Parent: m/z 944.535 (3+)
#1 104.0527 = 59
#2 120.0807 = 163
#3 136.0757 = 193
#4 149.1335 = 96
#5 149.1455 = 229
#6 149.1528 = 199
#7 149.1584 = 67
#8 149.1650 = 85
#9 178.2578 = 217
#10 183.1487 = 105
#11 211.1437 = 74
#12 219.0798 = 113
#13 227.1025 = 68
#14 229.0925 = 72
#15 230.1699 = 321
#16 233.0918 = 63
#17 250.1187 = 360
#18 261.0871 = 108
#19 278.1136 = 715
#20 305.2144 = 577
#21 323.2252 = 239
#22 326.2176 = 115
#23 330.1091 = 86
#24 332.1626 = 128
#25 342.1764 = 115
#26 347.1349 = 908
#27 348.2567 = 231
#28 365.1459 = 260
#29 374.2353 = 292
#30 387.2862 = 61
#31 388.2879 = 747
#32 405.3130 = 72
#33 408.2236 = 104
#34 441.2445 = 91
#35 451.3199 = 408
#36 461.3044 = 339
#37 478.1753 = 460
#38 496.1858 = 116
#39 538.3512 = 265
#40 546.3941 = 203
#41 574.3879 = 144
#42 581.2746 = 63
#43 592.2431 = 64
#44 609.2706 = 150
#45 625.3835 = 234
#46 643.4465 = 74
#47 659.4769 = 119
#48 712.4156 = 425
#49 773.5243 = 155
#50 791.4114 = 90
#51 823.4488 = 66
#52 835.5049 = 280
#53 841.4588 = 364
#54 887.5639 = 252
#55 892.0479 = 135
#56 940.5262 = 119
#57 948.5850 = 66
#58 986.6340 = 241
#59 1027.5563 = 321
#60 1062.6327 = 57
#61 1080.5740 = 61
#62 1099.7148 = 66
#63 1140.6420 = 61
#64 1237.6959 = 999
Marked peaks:
451.32  y1 +K(+304.21)
538.35  y2 +S
625.38  y3 +S
712.42  y4 +S
841.46  y5 +E
940.53  y6 +V
1027.56  y7 +S
1140.64  y8 +I
1237.70  y9 +P
835.50  y10^2 +K(+304.21)
892.05  y11^2 +L
948.59  y12^2 +L
1062.63  y14^2 +NN
278.11  b2 +NY
365.15  b3 +S
496.19  b4 +M
609.27  b5 +I
823.45  y5-18
261.09  b2-17
347.13  b3-18
478.18  b4-18
592.24  b5-17
250.12  a2
581.27  a5
183.15  int. PI-28
211.14  int. PI
219.08  int. SM
229.09  int. NN
332.16  int. SMI
342.18  int. NNL
441.24  int. IVNN
546.39  int. LK(+304.21)
643.45  int. LK(+304.21)P
659.48  int. LLK(+304.21)
773.52  int. NLLK(+304.21)
104.05  imm M
136.08  imm Y
305.21  tag ion
Proposed peptide: NYSMIVNNLLK(+304.21)PISVESSSK(+304.21)
Estimated probability: 0.99
Competing matches: none found
Modified residues: a TMTpro tag on K11 and a TMTpro tag on K20
Elemental formula: C113[13C]14H213N27[15N]4O38S
Share of listed intensity explained: 66%
Bonds covered: 17 of 19
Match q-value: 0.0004
Protein match: Calcyclin-binding protein (Cacybp, Q9CXW3)
Protein's organism: Mus musculus
Measured neutral mass: 2830.583 Da
Order not shown by the fragments: N1-Y2

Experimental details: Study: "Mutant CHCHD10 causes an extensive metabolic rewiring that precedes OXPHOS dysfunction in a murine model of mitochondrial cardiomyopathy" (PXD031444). The biological material was derived from Mus musculus. Experimental condition: material: heart. Cleaved with trypsin. Which instrument and fragmentation? Orbitrap Fusion Lumos and HCD.